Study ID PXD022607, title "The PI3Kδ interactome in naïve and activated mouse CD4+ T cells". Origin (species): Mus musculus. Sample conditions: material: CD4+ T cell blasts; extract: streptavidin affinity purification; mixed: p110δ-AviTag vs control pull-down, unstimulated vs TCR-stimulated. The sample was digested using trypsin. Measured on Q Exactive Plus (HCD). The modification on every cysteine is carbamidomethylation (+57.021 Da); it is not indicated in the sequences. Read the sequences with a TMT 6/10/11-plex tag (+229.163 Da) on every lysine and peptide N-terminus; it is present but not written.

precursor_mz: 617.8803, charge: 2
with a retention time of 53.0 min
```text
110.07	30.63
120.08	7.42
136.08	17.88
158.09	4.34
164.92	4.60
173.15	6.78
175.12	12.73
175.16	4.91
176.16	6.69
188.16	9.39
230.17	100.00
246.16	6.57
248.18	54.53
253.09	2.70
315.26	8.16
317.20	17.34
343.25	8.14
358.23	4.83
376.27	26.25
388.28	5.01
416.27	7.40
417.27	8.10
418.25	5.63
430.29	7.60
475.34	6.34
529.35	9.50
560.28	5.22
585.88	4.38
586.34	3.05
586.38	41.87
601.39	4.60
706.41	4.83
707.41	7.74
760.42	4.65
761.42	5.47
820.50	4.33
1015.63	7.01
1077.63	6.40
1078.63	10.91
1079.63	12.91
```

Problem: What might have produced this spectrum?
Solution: SVIACVK 0.99

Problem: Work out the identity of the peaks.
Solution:
376.27 → y1
475.34 → y2
706.41 → y4
317.20 → b1
416.27 → b2
529.35 → b3
760.42 → b5
388.28 → a2
230.17 → cleaved tag